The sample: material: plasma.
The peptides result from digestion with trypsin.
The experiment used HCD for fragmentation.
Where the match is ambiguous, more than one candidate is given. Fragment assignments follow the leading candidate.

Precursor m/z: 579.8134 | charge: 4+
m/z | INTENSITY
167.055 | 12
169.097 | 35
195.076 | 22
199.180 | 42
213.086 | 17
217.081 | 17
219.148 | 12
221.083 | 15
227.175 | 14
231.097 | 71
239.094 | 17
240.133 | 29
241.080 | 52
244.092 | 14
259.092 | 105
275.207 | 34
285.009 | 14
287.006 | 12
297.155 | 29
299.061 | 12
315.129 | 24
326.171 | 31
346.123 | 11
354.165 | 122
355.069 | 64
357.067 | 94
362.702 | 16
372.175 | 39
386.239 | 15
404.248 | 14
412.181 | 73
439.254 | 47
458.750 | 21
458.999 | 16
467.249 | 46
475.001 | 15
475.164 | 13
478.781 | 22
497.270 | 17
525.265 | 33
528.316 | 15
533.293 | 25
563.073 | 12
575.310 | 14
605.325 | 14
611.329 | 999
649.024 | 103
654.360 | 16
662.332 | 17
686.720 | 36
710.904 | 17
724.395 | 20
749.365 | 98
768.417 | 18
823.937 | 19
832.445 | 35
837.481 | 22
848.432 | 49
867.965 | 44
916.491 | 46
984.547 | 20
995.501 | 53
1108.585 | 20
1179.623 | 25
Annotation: 275.207 y2 +KK, 404.248 y3 +E, 533.293 y4 +E, 662.332 y5 +E, 749.365 y6 +S, 848.432 y7 +V, 995.501 y8 +F, 1108.585 y9 +L, 1179.623 y10 +A, 654.360 y11²⁺ +K, 710.904 y12²⁺ +I, 768.417 y13²⁺ +D, 832.445 y14²⁺ +Q, 867.965 y15²⁺ +A, 916.491 y16²⁺ +P, 611.329 y16³⁺, 649.024 y17³⁺ +L, 686.720 y18³⁺ +L, 259.092 b2 +EE, 372.175 b3 +L, 386.239 y3-H2O, 823.937 y14-NH3²⁺, 241.080 b2-H2O, 354.165 b3-H2O, 467.249 b4-H2O, 231.097 a2, 575.310 prec-H2O⁴⁺, 169.097 int PA, 199.180 int LL-CO, 217.081 int SE, 227.175 int LL, 244.092 int QD, 297.155 int PAQ, 315.129 int AQD, 346.123 int SEE, 412.181 int PAQD, 475.164 int SEEE, 525.265 int PAQDI
Leading candidate: EELLPAQDIKALFVSEEEKK
Certainty: 0.99
Alternative assignments: n/a
Molecular formula: C104H170N24O35
Calculated mass: 2315.2260 Da
Mass error: -0.7 ppm
Cleavages seen: 17 of 19
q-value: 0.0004
Precursor neutral mass: 2315.224 Da
Order not shown by the fragments: none